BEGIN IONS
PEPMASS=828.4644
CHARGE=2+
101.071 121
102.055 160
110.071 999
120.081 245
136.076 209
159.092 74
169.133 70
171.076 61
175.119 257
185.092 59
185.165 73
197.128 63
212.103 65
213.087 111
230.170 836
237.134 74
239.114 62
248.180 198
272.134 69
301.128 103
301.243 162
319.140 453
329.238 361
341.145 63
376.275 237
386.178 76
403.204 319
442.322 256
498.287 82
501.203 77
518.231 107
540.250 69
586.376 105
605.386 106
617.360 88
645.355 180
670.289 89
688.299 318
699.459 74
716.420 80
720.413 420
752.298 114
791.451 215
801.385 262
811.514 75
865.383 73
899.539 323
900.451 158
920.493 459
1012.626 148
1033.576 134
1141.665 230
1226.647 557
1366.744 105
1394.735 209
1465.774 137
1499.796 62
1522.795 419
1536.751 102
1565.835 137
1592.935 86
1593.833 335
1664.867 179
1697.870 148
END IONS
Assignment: (+229.16)-VLGSLEALEPVHY 99%
Chemical formula: C74[13C]4H123N16[15N]O22
Theoretical neutral mass: 1654.9133 Da
Mass error: +0.6 ppm
Bond coverage: 8 of 12
From protein: Amine oxidase [flavin-containing] B (MAOB, P27338)
Position in protein: 371-383
Neutral mass: 1654.914 Da
Fragment matches:
m/z 110.071: imm H
m/z 230.170: tag ion
m/z 319.140: y2
m/z 329.238: b1
m/z 899.539: b7
m/z 442.322: b2
m/z 1141.665: b9
m/z 136.076: imm Y
m/z 301.243: a1
m/z 102.055: imm E
m/z 1012.626: b8
m/z 586.376: b4
m/z 301.128: y2-H2O
m/z 699.459: b5

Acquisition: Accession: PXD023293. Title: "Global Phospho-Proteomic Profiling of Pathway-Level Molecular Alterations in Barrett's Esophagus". The sample was sourced from Homo sapiens. Recorded for this sample: material: esophageal biopsy; multiplexed: Barrett's esophagus, paired adjacent normal and non-Barrett's control biopsies. Cleavage enzyme: trypsin. The instrument in this experiment was Q Exactive HF-X. Peaks come from MaxQuant's processed lists, in which most multiply charged fragments are given as 1+.